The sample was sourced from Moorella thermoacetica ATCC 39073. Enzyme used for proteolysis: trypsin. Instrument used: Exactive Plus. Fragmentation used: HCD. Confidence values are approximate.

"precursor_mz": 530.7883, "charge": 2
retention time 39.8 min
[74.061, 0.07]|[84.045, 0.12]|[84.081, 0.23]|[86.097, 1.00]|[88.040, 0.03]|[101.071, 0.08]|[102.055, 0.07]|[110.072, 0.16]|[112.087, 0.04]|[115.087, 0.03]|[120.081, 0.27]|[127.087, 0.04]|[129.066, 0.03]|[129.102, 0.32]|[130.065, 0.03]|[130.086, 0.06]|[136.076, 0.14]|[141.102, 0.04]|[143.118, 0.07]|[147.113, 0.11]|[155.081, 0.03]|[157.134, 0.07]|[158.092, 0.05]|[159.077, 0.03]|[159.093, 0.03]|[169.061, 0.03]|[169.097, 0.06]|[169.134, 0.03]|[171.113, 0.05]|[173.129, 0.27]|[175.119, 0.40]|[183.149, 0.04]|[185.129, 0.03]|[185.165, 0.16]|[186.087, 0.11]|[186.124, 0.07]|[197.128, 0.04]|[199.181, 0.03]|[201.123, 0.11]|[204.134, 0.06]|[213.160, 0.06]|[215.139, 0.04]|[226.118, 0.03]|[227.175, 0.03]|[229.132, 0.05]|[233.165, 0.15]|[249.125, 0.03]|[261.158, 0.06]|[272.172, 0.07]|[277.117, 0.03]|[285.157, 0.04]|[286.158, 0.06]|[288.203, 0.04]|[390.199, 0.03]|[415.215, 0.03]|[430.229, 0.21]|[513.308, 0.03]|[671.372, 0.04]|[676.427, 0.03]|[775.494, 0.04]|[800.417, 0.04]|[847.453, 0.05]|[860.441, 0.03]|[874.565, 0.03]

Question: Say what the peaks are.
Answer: 147.113 is y1 | 204.134 is y2 | 430.229 is y4 | 671.372 is y7 | 800.417 is y8 | 261.158 is b2 | 390.199 is b3 | 129.102 is y1-H2O | 130.086 is y1-NH3 | 186.124 is y2-H2O | 233.165 is a2 | 84.045 is immonium E-H2O | 84.081 is immonium K-NH3 | 86.097 is immonium L/I | 102.055 is immonium E | 120.081 is immonium F

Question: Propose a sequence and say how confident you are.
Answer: IFEGAIPEGK
Est. probability: 0.99

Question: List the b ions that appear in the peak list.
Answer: b2 and b3.

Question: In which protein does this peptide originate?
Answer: Carbon monoxide dehydrogenase/acetyl-CoA synthase subunit alpha (P27988), residues 7 to 16 (other genes whose proteins hold it: 1).

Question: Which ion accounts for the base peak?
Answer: mz=86.097; ion=immonium L/I; description=the immonium ion of leucine or isoleucine